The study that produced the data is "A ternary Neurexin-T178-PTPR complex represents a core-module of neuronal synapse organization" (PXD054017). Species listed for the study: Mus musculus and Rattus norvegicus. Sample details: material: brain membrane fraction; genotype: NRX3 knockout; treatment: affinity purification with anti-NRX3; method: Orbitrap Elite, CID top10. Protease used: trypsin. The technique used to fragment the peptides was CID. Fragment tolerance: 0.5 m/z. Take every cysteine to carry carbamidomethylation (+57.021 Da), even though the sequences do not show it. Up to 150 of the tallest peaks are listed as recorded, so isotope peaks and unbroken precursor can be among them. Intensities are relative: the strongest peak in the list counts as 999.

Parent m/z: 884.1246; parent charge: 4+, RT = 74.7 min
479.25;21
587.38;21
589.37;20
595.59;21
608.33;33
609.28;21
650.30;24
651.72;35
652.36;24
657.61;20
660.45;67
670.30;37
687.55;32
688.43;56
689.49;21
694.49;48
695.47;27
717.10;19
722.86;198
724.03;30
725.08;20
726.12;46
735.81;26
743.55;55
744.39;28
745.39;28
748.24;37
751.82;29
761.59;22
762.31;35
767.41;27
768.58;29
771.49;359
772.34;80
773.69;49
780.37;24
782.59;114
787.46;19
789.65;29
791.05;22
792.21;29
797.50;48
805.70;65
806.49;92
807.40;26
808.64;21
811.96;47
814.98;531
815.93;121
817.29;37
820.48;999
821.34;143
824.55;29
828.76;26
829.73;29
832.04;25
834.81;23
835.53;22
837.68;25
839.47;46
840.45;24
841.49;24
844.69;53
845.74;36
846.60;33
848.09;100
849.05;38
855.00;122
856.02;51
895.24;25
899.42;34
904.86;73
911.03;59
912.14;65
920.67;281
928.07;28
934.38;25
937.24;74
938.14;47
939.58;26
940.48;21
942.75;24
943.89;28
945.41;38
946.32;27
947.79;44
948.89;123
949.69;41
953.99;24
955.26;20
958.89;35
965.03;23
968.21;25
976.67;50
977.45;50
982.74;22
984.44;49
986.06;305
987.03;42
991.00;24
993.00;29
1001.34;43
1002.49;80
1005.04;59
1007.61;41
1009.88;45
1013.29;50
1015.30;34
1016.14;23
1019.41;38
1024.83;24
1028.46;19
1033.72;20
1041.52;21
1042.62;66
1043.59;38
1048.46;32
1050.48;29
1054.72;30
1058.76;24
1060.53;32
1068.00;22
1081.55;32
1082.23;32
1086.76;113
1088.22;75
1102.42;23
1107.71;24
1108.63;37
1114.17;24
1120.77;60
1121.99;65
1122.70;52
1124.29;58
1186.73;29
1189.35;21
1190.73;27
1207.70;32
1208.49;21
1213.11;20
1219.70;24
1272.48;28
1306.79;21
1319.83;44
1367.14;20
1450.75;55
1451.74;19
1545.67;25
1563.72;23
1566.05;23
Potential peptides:
- SSVSDLVNSLTSEMLMLSPGS(ph)EEDEAHEGCSR - 0.95
Modified residues: phosphorylation on S21
Molecular formula: C138H226N39O61PS3
Explained intensity: 39%
Cleavages seen: 9 of 31
Precursor neutral mass: 3532.469 Da
Residues whose order the peaks leave open: S1-L6, N8-L10, T11-M14, L17-S18, P19-D24, E25-E28, G29-R32
Marked peaks: 479.25 = y(4); 589.37 = b(6); 688.43 = b(7); 689.49 = b(7) M+1; 722.86 = y(13)-H3PO4²⁺; 771.49 = y(14)-H3PO4²⁺; 814.98 = y(15)-H3PO4²⁺; 820.48 = y(14)²⁺; 848.09 = b(16)²⁺; 855.00 = y(15)-H2O²⁺; 920.67 = y(16)²⁺; 945.41 = y(8); 946.32 = y(8) M+1; 986.06 = y(17)²⁺; 1002.49 = b(10); 1450.75 = b(14); 1451.74 = b(14) M+1; 1563.72 = b(15)